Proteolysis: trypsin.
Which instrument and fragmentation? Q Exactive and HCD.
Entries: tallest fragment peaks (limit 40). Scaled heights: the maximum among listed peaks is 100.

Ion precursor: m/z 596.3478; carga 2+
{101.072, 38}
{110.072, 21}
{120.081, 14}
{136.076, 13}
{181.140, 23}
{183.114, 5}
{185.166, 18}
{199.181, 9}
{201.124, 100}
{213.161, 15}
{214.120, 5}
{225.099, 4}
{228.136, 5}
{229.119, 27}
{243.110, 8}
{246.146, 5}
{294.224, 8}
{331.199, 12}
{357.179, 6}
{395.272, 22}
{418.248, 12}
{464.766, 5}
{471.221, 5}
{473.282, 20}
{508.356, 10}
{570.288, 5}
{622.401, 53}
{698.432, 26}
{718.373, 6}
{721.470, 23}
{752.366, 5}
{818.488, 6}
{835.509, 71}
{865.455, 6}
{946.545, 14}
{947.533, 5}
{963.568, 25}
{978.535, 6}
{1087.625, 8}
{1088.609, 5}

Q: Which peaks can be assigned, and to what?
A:
m/z 181.140: y1 +R(+6.02)
m/z 294.224: y2 +L
m/z 395.272: y3 +T
m/z 508.356: y4 +I
m/z 622.401: y5 +N
m/z 721.470: y6 +V
m/z 835.509: y7 +N
m/z 963.568: y8 +Q
m/z 229.119: b2 +DL
m/z 357.179: b3 +Q
m/z 471.221: b4 +N
m/z 570.288: b5 +V
m/z 818.488: y7-NH3
m/z 946.545: y8-NH3
m/z 473.282: y8-H2O^2
m/z 201.124: a2
m/z 214.120: NV internal
m/z 228.136: NI internal
m/z 243.110: QN internal
m/z 101.072: immonium Q

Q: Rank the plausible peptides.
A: DLQNVNITLR(+6.02)
Confidence: almost certain
Other contenders: none

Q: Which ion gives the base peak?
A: The annotation at m/z 201.124 is a2, which stands for the first 2 residues (DL), charge 1+, minus CO.

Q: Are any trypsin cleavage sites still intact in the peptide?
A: No missed cleavages.

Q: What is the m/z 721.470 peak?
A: The signal at m/z 721.470 corresponds to y6, namely the last 6 residues (VNITLR), charge 1+.